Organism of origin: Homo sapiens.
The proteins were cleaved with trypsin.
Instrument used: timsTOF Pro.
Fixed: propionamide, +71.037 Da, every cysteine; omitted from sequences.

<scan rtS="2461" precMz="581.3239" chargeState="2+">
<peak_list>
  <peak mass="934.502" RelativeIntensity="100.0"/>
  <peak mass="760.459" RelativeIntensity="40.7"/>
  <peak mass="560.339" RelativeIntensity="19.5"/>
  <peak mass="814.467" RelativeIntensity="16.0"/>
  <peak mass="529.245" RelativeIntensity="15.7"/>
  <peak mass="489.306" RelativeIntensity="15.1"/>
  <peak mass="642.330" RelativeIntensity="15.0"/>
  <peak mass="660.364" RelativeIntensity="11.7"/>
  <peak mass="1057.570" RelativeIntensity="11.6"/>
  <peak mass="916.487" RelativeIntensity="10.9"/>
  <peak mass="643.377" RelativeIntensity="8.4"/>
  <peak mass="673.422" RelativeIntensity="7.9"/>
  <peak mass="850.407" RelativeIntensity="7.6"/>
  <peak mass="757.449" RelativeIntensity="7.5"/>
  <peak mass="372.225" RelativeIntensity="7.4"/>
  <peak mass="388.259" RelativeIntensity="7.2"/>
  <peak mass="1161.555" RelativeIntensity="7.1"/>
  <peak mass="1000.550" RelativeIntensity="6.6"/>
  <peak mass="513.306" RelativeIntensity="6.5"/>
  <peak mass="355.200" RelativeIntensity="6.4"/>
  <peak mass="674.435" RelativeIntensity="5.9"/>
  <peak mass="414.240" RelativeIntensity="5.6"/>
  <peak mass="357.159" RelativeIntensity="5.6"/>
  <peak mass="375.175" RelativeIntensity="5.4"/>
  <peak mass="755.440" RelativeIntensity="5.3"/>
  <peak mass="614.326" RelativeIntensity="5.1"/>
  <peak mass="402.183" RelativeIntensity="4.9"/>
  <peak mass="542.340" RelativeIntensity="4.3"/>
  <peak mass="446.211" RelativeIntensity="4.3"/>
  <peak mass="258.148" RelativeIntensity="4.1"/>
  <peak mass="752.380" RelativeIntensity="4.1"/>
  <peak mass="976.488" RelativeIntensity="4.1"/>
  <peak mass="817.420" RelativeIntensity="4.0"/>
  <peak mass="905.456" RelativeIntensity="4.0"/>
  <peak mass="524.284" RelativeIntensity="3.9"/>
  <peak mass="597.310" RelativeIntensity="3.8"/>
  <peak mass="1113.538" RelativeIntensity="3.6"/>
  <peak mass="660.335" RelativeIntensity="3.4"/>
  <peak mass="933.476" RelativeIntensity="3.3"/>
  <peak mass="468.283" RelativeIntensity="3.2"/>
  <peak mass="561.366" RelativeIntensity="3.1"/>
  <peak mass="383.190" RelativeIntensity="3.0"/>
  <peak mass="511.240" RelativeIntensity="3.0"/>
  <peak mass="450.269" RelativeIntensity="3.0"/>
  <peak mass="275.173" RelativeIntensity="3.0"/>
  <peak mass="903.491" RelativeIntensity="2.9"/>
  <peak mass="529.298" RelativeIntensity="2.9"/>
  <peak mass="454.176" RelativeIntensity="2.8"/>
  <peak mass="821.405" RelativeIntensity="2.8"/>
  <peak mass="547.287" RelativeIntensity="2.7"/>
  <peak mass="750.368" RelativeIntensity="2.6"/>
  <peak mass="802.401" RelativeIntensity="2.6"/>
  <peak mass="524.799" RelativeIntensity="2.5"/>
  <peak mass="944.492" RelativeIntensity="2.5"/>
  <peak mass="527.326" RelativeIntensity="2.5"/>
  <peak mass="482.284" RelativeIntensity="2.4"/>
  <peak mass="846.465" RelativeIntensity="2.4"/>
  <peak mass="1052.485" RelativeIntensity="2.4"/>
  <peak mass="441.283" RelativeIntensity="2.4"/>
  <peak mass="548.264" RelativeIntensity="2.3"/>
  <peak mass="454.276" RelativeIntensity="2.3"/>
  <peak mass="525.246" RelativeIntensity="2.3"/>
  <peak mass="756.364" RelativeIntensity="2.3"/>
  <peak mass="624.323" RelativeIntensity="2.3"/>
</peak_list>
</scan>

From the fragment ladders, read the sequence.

Precursor m/z 581.3239 at 2+ works out to 1160.633 Da neutral mass.

y series, read from the C-terminus, starting from water plus a proton (19.018):
y2 275.173: +256.155 = possibly K + Q
y3 388.259: +113.086 = L/I
y4 489.306: +101.047 = T
y5 560.339: +71.033 = A
y6 673.422: +113.083 = L/I
y7 760.459: +87.037 = S
y8 934.502: +174.043 = C(+71.04)
Final y -> MH+: 227.14 = possibly A + R, or L/I + N, or Q + V

So far the sequence reads <227.14>CSLATL<256.155>, with masses in place of the unread parts. L is written for L/I.

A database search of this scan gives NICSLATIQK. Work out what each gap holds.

Gap 227.14 -> NI (227.127)
Gap 256.155 -> QK (256.154)
Whole peptide: calculated 1160.622 Da, measured 1160.633.

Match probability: 99%
Assignments:
  258.148 y2-NH3
  275.173 y2
  372.225 y7-NH3++
  388.259 y3
  402.183 b3
  414.240 ATIQ internal
  446.211 CSLA internal
  489.306 y4
  542.340 y5-H2O
  560.339 y5
  673.422 y6
  756.364 b7-H2O
  760.459 y7
  916.487 y8-H2O
  934.502 y8